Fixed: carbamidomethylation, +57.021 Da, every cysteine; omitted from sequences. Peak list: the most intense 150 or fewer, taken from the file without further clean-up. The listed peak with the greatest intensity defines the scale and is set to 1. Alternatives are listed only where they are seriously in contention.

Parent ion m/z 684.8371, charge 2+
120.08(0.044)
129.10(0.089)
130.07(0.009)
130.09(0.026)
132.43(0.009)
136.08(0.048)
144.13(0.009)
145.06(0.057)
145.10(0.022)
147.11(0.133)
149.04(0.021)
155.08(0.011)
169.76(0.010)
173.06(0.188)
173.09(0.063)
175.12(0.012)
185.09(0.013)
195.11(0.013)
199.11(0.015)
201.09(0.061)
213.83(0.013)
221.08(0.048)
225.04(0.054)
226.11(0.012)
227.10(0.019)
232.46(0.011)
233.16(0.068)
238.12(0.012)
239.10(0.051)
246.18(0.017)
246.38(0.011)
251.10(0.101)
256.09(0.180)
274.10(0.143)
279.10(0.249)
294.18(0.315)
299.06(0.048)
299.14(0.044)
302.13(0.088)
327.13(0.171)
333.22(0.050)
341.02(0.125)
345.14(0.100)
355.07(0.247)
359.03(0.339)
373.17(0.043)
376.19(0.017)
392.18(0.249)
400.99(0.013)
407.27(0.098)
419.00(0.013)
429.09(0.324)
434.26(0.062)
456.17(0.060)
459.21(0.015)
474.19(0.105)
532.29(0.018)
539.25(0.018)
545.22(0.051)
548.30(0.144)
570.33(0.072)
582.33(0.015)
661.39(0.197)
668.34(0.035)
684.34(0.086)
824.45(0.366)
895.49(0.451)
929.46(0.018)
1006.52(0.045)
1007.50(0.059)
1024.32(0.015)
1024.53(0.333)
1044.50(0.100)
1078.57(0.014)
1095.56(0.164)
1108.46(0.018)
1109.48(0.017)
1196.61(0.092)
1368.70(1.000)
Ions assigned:
| m/z | ion |
|---|---|
| 147.11 | y1 |
| 246.18 | y2 |
| 333.22 | y3 |
| 434.26 | y4 |
| 548.30 | y5 |
| 661.39 | y6 |
| 824.45 | y7 |
| 895.49 | y8 |
| 1024.53 | y9 |
| 1095.56 | y10 |
| 1196.61 | y11 |
| 173.06 | b1 |
| 274.10 | b2 |
| 345.14 | b3 |
| 474.19 | b4 |
| 545.22 | b5 |
| 129.10 | y1-18 |
| 130.09 | y1-17 |
| 1006.52 | y9-18 |
| 1007.50 | y9-17 |
| 256.09 | b2-18 |
| 327.13 | b3-18 |
| 456.17 | b4-18 |
| 145.06 | a1 |
| 145.10 | internal-TA-28 |
| 155.08 | internal-TA-18 |
| 173.09 | internal-TA |
| 201.09 | internal-AE |
| 302.13 | internal-TAE |
| 373.17 | internal-TAEA |
| 136.08 | imm Y |
Peptide matches:
1. (+43.01)-ETAEAYLNTSVK, 0.90
Mass error: +2.0 ppm
Bonds covered: 11 of 11
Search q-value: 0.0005

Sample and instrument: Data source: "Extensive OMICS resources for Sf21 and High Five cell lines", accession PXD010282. The study's record names Spodoptera frugiperda and Trichoplusia ni. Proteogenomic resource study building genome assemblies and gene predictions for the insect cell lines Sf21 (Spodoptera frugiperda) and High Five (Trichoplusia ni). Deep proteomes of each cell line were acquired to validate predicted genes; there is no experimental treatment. Sample details: strain: High Five; material: cells; extract: tryptic peptides, high pH reversed-phase prefractionated; method: MaxQuant Andromeda peak list, HCD FTMS. Cleavage enzyme: trypsin. Charge deconvolution was applied to those fragments whose charge was readable.